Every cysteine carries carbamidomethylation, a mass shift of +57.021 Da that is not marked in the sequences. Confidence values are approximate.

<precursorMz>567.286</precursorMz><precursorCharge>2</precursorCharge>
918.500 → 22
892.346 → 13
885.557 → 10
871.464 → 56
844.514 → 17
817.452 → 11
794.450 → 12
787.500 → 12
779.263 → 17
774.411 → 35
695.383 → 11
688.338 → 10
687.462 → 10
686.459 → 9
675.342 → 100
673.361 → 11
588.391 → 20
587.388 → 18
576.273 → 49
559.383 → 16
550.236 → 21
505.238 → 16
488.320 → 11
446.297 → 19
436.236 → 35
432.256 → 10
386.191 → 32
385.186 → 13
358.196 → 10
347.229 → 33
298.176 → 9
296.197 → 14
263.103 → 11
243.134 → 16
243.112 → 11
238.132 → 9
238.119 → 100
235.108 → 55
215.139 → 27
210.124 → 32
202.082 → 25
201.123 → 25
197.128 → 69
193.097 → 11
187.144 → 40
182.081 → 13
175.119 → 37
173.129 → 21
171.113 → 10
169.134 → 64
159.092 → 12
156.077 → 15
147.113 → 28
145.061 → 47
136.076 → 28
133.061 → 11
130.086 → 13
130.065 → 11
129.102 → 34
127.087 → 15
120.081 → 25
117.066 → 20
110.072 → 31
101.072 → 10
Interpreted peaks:
imm. F: 120.081
y1: 175.119
a2: 235.108
b2: 263.103
int(PVV): 296.197
y8^2: 436.236
y4: 505.238
y5: 576.273
y6: 675.342
y7: 774.411
y8: 871.464
Call: DFPVVANTDR
Match confidence: very strong, 99%
Mods: none
Chemical formula: C49H76N14O17
Calculated mass: 1132.5513 Da
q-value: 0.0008
From protein: Putative NAD(P)H nitroreductase acg (acg, P9WIZ9)
Species: Mycobacterium tuberculosis
Stretches of unproven order: D1-F2, N7-D9

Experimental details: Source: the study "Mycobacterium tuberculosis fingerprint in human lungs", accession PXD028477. The study's record names Homo sapiens and Mycobacterium tuberculosis H37Rv. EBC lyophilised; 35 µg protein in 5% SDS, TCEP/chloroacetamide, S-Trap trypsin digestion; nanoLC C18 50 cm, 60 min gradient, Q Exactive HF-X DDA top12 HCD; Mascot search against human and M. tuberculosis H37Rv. For digestion, trypsin was used. Data were collected on Q Exactive HF-X.